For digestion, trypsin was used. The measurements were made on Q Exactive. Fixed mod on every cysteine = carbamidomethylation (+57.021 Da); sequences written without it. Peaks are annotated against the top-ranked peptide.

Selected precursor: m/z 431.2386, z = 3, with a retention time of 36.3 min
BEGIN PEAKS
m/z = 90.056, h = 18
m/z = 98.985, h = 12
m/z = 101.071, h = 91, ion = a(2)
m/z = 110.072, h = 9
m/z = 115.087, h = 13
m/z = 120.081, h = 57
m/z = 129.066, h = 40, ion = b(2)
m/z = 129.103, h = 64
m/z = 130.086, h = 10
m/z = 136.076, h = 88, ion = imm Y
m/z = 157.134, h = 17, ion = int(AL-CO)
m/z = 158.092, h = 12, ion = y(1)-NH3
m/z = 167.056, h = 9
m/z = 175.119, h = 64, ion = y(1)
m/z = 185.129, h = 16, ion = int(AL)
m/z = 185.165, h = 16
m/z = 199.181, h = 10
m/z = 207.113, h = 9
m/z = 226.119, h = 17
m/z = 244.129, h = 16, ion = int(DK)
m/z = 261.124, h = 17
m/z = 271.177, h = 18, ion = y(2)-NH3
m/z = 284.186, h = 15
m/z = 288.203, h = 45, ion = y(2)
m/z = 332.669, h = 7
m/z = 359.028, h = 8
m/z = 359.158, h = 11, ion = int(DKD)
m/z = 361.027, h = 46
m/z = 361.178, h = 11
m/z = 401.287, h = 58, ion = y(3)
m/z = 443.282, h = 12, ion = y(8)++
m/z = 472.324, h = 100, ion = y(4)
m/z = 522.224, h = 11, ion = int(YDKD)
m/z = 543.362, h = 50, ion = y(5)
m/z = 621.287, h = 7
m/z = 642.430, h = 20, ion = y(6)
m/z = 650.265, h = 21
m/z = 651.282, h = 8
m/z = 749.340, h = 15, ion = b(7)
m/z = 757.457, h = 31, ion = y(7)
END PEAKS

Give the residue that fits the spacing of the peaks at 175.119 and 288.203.
A residue mass of 113.084, that of leucine or isoleucine (L/I), matches the observed gap of 113.084.

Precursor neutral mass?
Subtract 1.00728 from the m/z and multiply the result by 3: 1290.694 Da.

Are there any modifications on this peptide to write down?
The answer is no.

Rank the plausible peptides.
GAYDKDVAALLR
Match probability: 0.99